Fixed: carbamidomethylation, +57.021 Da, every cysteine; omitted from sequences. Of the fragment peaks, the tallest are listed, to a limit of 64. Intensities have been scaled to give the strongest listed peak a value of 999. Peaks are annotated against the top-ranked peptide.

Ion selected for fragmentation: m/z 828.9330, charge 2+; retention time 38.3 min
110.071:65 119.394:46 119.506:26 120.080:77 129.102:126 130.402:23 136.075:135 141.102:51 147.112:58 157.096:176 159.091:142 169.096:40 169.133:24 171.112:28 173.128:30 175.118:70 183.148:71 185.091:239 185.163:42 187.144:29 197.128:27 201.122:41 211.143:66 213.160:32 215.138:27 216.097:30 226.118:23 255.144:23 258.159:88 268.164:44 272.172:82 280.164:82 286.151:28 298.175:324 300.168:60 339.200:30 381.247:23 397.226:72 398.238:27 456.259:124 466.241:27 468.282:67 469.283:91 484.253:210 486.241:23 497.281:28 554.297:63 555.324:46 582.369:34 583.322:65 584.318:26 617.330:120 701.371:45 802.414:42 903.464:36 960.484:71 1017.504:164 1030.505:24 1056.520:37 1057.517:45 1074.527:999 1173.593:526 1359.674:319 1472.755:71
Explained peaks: y1 (175.118) | y2 (272.172) | y4 (497.281) | y5 (554.297) | y6 (701.371) | y7 (802.414) | y8 (903.464) | y9 (960.484) | y10 (1017.504) | y11 (1074.527) | y12 (1173.593) | y13 (1359.674) | y14 (1472.755) | b2 (185.091) | b3 (298.175) | b4 (484.253) | b5 (583.322) | y2-NH3 (255.144) | y11-H2O (1056.520) | b3-H2O (280.164) | b4-H2O (466.241) | a2 (157.096) | a4 (456.259) | a5 (555.324) | internal-PI-CO (183.148) | internal-PI (211.143) | internal-GGT (216.097) | internal-PQ (226.118) | internal-WV-CO (258.159) | internal-WV (286.151) | internal-IW (300.168) | immonium F (120.080) | immonium W (159.091) | y11-H2O M+1 (1057.517)
Rank 1: SPIWVGGGTTFGPQPR
Probability correct: 99%
Mods: none
Calculated monoisotopic mass: 1655.8420 Da
Matched intensity: 76%
Backbone bonds with an ion: 13 of 15
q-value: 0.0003
Observed mass: 1655.851 Da

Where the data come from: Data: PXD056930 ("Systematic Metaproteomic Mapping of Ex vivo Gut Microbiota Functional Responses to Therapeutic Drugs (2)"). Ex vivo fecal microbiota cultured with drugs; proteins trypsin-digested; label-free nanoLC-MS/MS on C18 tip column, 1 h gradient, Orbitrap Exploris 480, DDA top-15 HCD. The sample: organism: human gut metagenome; material: feces (ex vivo cultured gut microbiota). Protein cleavage by trypsin. Instrument: Orbitrap Exploris 480 (fragmentation by HCD).